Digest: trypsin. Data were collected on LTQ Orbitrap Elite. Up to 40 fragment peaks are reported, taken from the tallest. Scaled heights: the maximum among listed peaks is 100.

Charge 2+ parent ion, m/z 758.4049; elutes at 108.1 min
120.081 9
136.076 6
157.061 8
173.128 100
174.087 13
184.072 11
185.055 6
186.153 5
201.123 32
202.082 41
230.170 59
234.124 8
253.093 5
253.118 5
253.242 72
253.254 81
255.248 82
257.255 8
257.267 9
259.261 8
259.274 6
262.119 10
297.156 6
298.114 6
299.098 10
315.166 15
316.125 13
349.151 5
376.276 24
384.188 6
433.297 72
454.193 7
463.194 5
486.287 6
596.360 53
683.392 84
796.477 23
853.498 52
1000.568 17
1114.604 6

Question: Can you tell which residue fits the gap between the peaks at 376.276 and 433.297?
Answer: The interval measures 57.021 and matches glycine (G), residue mass 57.021.

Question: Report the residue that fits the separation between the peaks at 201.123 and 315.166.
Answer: Difference 114.043, in line with asparagine (N) (residue mass 114.043).

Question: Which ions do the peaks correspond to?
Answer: 120.081: Imm-F, 136.076: Imm-Y, 173.128: a2, 174.087: int(NS-CO), 184.072: int(NS-H2O), 201.123: b2, 202.082: int(NS), 230.170: whole tag, 234.124: int(NF-CO), 262.119: int(NF), 297.156: b3-H2O, 298.114: int(NSN-H2O), 315.166: b3, 316.125: int(NSN), 349.151: int(SNF), 376.276: y1, 384.188: b4-H2O, 433.297: y2, 463.194: int(NSNF), 596.360: y3, 683.392: y4, 796.477: y5, 853.498: y6, 1000.568: y7, 1114.604: y8

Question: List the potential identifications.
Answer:
  SINSNFGLSYGK[TMT6plex] (prob. 99%)

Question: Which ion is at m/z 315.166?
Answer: At m/z 315.166: b3, corresponding to the first 3 residues (SIN), charge 1+.

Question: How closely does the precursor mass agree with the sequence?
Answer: The calculated m/z equals 758.4039; accordingly, the error equals +1.4 ppm.

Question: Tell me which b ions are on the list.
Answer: b2 and b3.

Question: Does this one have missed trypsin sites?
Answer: Zero.